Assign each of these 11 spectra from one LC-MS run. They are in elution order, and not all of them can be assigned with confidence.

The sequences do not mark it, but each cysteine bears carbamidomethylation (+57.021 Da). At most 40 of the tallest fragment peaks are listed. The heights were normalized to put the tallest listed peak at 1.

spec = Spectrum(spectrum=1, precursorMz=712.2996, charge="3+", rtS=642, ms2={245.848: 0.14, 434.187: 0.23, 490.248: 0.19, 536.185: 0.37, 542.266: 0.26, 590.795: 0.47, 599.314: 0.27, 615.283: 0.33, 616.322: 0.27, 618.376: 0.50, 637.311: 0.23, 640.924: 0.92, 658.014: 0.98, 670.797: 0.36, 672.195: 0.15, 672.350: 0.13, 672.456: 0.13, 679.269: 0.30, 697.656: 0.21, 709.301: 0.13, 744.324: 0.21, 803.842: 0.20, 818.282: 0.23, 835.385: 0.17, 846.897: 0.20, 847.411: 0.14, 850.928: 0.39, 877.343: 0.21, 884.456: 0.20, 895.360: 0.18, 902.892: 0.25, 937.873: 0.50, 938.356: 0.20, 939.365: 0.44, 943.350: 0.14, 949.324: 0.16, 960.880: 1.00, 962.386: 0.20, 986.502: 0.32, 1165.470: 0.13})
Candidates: {"TLMECCRPDHGYTHDSR": 0.90}
Molecular formula: C85H131N29O30S3; Bond coverage: 6 of 16; Protein match: E3 ubiquitin-protein ligase TRIP12 (TRIP12, Q14669); Protein's organism: Homo sapiens; Stretches of unproven order: T1-L2, E4-C6, R7-H10, T13-R17
Fragment matches: y15++ at 960.880 | y15+++ at 640.924 | y11++ at 670.797 | y5 at 615.283 | b11++ at 679.269 | y14++ at 895.360 | y7 at 835.385

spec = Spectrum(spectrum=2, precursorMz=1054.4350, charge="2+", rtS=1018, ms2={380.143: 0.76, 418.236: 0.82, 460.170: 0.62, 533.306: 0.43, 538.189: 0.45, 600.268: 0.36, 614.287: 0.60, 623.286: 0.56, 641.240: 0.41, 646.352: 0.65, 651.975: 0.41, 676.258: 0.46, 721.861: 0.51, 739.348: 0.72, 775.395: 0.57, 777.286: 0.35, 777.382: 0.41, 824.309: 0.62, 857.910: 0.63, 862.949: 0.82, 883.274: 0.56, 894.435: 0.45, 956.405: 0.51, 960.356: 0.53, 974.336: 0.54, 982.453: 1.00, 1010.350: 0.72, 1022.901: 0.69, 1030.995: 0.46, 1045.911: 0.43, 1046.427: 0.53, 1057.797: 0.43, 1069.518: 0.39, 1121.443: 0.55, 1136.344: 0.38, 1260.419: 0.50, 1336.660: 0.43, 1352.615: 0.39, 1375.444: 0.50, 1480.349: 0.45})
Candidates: {"CSQEDHCLTSDLEDDRK": 0.60, "something else": 0.40}
Fragment matches: y3 at 418.236 | y6 at 775.395 | p-NH3++ at 1045.911

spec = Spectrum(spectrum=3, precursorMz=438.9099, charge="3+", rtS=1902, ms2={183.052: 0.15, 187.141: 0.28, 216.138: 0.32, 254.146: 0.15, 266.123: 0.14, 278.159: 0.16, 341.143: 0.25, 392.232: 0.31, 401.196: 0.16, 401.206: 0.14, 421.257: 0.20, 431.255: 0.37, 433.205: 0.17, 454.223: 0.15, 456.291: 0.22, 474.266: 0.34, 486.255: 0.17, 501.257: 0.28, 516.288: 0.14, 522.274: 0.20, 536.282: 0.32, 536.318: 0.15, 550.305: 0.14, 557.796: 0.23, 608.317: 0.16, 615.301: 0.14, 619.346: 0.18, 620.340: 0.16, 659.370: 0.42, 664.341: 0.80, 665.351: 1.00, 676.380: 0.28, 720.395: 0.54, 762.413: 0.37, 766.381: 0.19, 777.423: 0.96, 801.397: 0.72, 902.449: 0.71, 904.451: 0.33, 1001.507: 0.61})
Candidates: {"VTIVTHQDVFR": 0.99}
Molecular formula: C59H95N17O17; Bond coverage: 8 of 10; Protein match: N-acetylglucosamine-1-phosphotransferase subunits alpha/beta (GNPTAB, Q3T906); Protein's organism: Homo sapiens; Stretches of unproven order: V9-R11
Fragment matches: y5 at 664.341 | y6 at 801.397 | y7 at 902.449 | y8 at 1001.507 | b7-NH3 at 762.413 | y4 at 536.282 | y8++ at 501.257 | y9++ at 557.796 | y3 at 421.257 | y10++ at 608.317 | y6++ at 401.206

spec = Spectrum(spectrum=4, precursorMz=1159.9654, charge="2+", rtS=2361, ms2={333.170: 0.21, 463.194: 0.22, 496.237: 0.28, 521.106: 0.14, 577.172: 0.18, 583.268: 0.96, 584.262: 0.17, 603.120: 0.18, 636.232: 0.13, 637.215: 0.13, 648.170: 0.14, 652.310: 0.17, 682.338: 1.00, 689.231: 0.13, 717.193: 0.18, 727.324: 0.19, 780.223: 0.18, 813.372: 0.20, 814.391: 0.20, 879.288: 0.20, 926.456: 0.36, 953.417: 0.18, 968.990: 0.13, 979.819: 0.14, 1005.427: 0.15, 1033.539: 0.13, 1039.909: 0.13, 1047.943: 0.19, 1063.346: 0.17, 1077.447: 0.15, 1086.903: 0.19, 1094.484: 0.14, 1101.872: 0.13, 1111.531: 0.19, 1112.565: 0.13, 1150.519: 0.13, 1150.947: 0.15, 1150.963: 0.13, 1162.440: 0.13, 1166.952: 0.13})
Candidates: {"ETDCCNPEDSGQLMVSYEGK": 0.90}
Molecular formula: C92H143N25O39S3; Bond coverage: 8 of 19; Protein match: Non-lysosomal glucosylceramidase (GBA2, Q9HCG7); Protein's organism: Homo sapiens; Stretches of unproven order: E1-N6, P7-S10, G11-Q12, E18-K20
Fragment matches: y6 at 682.338 | y5 at 583.268 | y8 at 926.456 | y4 at 496.237 | y3 at 333.170 | y7 at 813.372 | y10 at 1111.531 | y19-NH3++ at 1086.903 | b6 at 780.223 | b5-H2O at 648.170 | p-H2O++ at 1150.963

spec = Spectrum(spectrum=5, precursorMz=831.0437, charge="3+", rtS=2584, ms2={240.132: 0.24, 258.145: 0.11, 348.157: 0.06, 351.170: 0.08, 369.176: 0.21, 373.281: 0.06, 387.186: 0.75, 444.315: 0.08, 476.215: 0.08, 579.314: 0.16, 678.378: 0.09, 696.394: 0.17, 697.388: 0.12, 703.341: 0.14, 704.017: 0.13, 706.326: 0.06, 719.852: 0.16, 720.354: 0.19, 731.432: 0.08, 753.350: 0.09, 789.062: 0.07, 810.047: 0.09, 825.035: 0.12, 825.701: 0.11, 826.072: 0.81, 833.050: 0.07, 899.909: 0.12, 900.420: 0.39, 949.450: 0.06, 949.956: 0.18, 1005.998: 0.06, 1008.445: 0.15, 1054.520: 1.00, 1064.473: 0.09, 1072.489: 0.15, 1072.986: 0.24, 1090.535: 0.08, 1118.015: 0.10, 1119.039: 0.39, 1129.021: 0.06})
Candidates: {"M[+15.9949]SLQTDEDEHSIEMHLPYTAK": 0.90}
Molecular formula: C105H163N27O39S2; Bond coverage: 5 of 20; Protein match: Protein MEMO1 (MEMO1, Q9Y316); Protein's organism: Homo sapiens; Stretches of unproven order: M1-S2, T5-D6, E7-L16, P17-K21
Fragment matches: y15++ at 900.420 | y18++ 13C at 1072.986 | y5 at 579.314 | y17++ at 1008.445 | y18++ at 1072.489 | p-H2O+++ at 825.035 | b4 at 476.215 | b3 at 348.157 | y19++ at 1129.021

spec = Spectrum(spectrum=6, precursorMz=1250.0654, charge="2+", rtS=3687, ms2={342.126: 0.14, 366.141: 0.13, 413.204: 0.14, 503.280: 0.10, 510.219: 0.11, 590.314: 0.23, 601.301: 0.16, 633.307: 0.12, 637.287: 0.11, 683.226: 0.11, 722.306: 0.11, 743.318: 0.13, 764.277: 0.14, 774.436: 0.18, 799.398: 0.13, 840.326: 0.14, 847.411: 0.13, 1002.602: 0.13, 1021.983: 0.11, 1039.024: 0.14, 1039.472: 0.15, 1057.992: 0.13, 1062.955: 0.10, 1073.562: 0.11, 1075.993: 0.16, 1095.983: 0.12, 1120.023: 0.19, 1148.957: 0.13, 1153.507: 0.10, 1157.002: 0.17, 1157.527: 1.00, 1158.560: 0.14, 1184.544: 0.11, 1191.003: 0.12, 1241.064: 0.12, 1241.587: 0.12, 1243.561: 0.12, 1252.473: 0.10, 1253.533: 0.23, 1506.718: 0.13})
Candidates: {"VSPEDVEYFNCQQELASELNK": 0.90}
Molecular formula: C107H163N27O40S; Bond coverage: 5 of 20; Protein match: Chromodomain-helicase-DNA-binding protein 2 (CHD2, O14647); Protein's organism: Homo sapiens; Stretches of unproven order: V1-S2, P3-E4, D5-E14, L15-A16, E18-K21
Fragment matches: y5 at 590.314 | y7 at 774.436 | y19++ at 1157.002 | b4 at 413.204 | p-H2O++ at 1241.064 | b5-H2O at 510.219 | y4 at 503.280

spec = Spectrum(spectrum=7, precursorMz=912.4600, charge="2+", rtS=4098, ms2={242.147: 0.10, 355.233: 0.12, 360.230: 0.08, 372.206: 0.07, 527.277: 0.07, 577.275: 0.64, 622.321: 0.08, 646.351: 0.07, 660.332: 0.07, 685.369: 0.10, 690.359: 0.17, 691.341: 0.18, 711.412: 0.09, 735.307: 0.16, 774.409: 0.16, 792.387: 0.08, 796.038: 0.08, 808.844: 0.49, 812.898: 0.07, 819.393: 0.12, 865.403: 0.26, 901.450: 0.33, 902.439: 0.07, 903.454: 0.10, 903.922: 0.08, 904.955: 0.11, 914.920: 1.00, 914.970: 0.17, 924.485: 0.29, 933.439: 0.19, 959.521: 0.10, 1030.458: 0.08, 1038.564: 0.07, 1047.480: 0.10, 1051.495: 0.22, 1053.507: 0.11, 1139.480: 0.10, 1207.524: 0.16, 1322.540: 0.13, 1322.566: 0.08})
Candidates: {"LQIGDFVSVSSPEGNFK": 0.90}
Molecular formula: C82H126N20O27; Bond coverage: 6 of 16; Protein match: Cytochrome b5 reductase 4 (CYB5R4, Q7L1T6); Protein's organism: Homo sapiens; Stretches of unproven order: L1-Q2, G4-D5, F6-V7, S8-V9, P12-K17
Fragment matches: y8 at 865.403 | y10 at 1051.495 | y6 at 691.341 | b3 at 355.233 | b2 at 242.147 | b9 at 959.521 | p-H2O++ at 903.454 | b5 at 527.277

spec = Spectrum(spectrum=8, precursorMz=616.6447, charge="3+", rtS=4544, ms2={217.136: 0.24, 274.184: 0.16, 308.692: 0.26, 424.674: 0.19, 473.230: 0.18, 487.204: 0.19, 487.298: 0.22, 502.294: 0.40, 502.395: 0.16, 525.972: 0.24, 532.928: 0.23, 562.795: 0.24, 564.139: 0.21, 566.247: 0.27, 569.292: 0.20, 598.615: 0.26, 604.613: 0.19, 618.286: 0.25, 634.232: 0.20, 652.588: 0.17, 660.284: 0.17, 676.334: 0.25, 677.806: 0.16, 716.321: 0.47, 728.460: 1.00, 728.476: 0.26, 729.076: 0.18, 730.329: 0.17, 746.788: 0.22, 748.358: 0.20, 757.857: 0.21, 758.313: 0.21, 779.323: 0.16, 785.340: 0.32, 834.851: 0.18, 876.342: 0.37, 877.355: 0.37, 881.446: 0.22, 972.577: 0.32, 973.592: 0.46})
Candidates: {"DKPYPDCPFLLLDVR": 0.90}
Molecular formula: C85H130N20O24S; Bond coverage: 6 of 14; Protein match: Centrosomal protein of 41 kDa (CEP41, Q9BYV8); Protein's organism: Homo sapiens; Stretches of unproven order: D1-D6, L12-D13, V14-R15
Fragment matches: y6 at 728.460 | b6 at 716.321 | y4 at 502.294 | b7 at 876.342 | y8 at 972.577 | b8++ at 487.204 | y2 at 274.184

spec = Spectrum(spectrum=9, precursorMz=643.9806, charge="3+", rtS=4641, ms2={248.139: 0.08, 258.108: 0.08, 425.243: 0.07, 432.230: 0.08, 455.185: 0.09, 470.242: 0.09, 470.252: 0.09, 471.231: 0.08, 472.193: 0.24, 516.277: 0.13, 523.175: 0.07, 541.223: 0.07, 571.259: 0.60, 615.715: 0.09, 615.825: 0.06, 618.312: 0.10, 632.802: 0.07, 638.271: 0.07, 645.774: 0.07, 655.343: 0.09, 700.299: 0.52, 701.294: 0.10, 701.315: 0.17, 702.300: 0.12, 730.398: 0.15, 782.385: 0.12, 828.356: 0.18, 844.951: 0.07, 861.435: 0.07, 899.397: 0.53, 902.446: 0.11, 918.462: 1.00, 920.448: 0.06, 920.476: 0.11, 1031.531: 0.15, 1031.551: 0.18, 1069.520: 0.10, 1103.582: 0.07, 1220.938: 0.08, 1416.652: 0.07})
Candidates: {"HGYNVEQALGMLFWHK": 0.99}
Molecular formula: C90H128N24O22S; Bond coverage: 9 of 15; Protein match: REST corepressor 3 (RCOR3, Q9P2K3); Protein's organism: Homo sapiens; Stretches of unproven order: H1-N4, L12-F13, W14-K16
Fragment matches: y7 at 918.462 | b5 at 571.259 | b8 at 899.397 | b6 at 700.299 | b4 at 472.193 | y8 at 1031.551 | b7 at 828.356 | y5 at 730.398 | y8++ at 516.277 | b10 at 1069.520 | y3 at 470.252 | internal EQ at 258.108 | y6 at 861.435 | y10++ at 615.825

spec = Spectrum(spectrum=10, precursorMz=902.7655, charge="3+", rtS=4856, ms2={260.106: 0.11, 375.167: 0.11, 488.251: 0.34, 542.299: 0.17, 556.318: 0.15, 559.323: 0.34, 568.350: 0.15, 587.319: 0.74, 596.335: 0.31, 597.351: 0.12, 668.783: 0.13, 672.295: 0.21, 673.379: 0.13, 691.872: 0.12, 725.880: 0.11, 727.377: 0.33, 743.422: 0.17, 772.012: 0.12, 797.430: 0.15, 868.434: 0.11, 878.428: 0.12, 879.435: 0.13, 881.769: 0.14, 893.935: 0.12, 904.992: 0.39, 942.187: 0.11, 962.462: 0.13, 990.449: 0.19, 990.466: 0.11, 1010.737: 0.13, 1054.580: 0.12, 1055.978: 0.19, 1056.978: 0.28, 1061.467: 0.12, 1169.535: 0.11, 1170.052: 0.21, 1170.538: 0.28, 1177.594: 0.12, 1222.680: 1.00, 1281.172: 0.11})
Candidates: {"SPAINLMGFNVEEMYEAHAWIQR": 0.60, "something else": 0.40}
Fragment matches: b7 at 727.377 | b6 at 596.335 | y16++ at 990.449 | y17++ at 1055.978 | y5 at 673.379 | y19++ at 1169.535

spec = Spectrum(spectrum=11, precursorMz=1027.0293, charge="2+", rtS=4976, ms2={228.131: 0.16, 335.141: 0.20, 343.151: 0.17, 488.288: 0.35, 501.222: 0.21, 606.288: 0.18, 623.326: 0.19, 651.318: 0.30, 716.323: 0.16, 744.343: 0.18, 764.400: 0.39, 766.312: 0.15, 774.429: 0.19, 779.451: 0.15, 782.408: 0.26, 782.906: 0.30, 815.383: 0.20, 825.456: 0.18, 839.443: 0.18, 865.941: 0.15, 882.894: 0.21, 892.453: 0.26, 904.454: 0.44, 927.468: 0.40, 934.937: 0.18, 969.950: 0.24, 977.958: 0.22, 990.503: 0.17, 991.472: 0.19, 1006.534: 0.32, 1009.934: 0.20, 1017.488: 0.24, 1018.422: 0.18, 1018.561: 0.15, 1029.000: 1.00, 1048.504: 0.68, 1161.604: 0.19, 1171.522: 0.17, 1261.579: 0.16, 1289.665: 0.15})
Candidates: {"LFNEFIQLGSDVELICR": 0.90}
Molecular formula: C92H145N23O28S; Bond coverage: 6 of 16; Protein match: WD repeat-containing protein 3 (WDR3, Q9UNX4); Protein's organism: Homo sapiens; Stretches of unproven order: L1-F5, D11-R17
Fragment matches: y9 at 1048.504 | y7 at 904.454 | b6 at 764.400 | b5 at 651.318 | b7 at 892.453 | y8 at 991.472 | y10 at 1161.604 | y11 at 1289.665

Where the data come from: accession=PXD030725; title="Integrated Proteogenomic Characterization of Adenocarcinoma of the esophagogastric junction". Species: Homo sapiens. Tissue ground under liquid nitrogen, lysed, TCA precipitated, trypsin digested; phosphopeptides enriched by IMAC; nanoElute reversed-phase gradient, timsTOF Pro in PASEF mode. The sample: material: esophagogastric junction tissue. Proteins were subjected to digestion with trypsin.